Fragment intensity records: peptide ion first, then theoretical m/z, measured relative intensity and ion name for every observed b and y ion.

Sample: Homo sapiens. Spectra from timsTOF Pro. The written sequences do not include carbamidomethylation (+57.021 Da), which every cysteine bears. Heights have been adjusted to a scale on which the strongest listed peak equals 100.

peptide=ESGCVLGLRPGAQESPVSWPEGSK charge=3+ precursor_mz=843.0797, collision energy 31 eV
434.134 = 29% = b4,
493.751 = 77% = y9^2,
517.262 = 26% = y5,
533.202 = 66% = b5,
537.267 = 100% = y10^2,
563.787 = 14% = b11^2,
646.286 = 54% = b6,
771.372 = 81% = b15^2,
778.373 = 78% = y15^2,
790.373 = 50% = y7,
912.949 = 74% = b18^2,
941.476 = 81% = y18^2,
972.493 = 7% = b9,
986.494 = 52% = y9,
998.018 = 27% = y19^2

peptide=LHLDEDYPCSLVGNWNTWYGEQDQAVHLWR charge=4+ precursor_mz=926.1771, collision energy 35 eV
251.150 = 30% = b2,
361.198 = 49% = y2,
364.234 = 70% = b3,
479.261 = 28% = b4,
492.227 = 83% = b8^2,
572.242 = 41% = b9^2,
611.341 = 38% = y4,
615.758 = 35% = b10^2,
669.831 = 59% = y11^2,
672.300 = 99% = b11^2,
710.410 = 36% = y5,
721.835 = 64% = b12^2,
723.331 = 100% = b6,
750.345 = 47% = b13^2,
751.363 = 55% = y12^2,
781.447 = 62% = y6,
807.367 = 35% = b14^2,
844.402 = 53% = y13^2,
886.394 = 91% = b7,
894.926 = 66% = y14^2,
909.505 = 46% = y7,
951.948 = 78% = y15^2,
1044.987 = 38% = y16^2,
1102.009 = 73% = y17^2,
1130.520 = 45% = y18^2,
1143.478 = 27% = b9,
1180.054 = 47% = y19^2,
1230.510 = 41% = b10,
1280.112 = 36% = y21^2,
1343.594 = 34% = b11

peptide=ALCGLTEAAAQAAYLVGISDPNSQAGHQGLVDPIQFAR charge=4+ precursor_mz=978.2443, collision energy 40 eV
402.181 = 46% = b4,
515.265 = 72% = b5,
731.420 = 16% = y6,
846.447 = 66% = y7,
887.429 = 100% = b9,
1086.525 = 46% = b11,
1203.612 = 69% = y23^2,
1228.599 = 38% = b13

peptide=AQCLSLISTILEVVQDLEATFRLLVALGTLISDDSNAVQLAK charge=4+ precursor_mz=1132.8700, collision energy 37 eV
459.293 = 98% = y4,
558.361 = 79% = y5,
786.418 = 100% = b7,
945.500 = 67% = y9,
1147.559 = 20% = y11,
1260.643 = 27% = y12

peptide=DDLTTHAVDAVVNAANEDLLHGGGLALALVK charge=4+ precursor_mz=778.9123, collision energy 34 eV
344.145 = 24% = b3,
484.720 = 49% = b9^2,
520.238 = 100% = b10^2,
619.307 = 35% = b12^2,
676.328 = 65% = b13^2,
711.847 = 74% = b14^2,
753.438 = 42% = y15^2,
810.459 = 5% = y16^2,
845.978 = 53% = y17^2,
881.497 = 28% = y18^2,
938.518 = 17% = y19^2,
968.432 = 22% = b9,
1035.631 = 14% = y11,
1039.469 = 25% = b10,
1138.537 = 5% = b11

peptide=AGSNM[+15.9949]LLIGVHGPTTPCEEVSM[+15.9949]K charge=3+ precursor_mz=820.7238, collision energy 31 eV
381.180 = 36% = y3,
477.176 = 61% = b5,
498.212 = 64% = y8^2,
583.803 = 20% = b12^2,
590.260 = 57% = b6,
703.344 = 22% = b7,
733.377 = 43% = b15^2,
744.827 = 34% = y13^2,
816.428 = 61% = b8,
822.871 = 100% = y15^2,
861.919 = 37% = b17^2,
879.413 = 38% = y16^2,
926.440 = 43% = b18^2,
935.956 = 25% = y17^2,
992.498 = 36% = y18^2,
995.417 = 19% = y8,
1096.465 = 23% = y9,
1166.553 = 62% = y21^2,
1197.513 = 25% = y10,
1351.587 = 19% = y12